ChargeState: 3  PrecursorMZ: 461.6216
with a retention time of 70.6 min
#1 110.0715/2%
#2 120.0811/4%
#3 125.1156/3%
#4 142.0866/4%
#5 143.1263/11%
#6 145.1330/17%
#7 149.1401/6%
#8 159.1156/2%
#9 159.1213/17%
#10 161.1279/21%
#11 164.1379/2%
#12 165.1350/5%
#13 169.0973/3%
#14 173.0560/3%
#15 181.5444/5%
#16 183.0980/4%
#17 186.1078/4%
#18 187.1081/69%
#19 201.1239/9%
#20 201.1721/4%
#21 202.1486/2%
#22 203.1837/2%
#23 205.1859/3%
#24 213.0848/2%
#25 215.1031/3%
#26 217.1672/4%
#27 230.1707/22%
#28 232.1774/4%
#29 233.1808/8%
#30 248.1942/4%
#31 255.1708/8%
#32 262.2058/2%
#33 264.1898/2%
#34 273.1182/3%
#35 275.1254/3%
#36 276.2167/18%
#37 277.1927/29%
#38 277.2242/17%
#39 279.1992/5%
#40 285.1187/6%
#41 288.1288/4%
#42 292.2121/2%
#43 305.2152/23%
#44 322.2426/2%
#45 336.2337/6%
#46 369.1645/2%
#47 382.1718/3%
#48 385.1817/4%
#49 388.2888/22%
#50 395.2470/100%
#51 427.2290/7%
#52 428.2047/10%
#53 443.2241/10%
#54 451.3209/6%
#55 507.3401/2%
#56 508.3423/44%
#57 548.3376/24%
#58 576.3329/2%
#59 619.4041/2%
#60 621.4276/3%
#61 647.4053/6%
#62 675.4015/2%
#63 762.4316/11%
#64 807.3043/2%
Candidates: {"DVK(tmtpro)DLGK(tmtpro)": "65%", "something else": "35%"}
Peak annotations:
a2 187.1081
b2 215.1031
tag ion 305.2152
y1 451.3209
y2 508.3423
y3 621.4276
b3 647.4053
b4 762.4316

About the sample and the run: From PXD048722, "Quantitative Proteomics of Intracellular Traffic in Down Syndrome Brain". Species: Mus musculus. Sample conditions: strain: Ts65Dn x B6C3F1 offspring; material: cerebral cortex synaptic fraction; extract: Triton-insoluble synaptic fraction. The digesting enzyme was trypsin. The mass spectrometer was Orbitrap Fusion.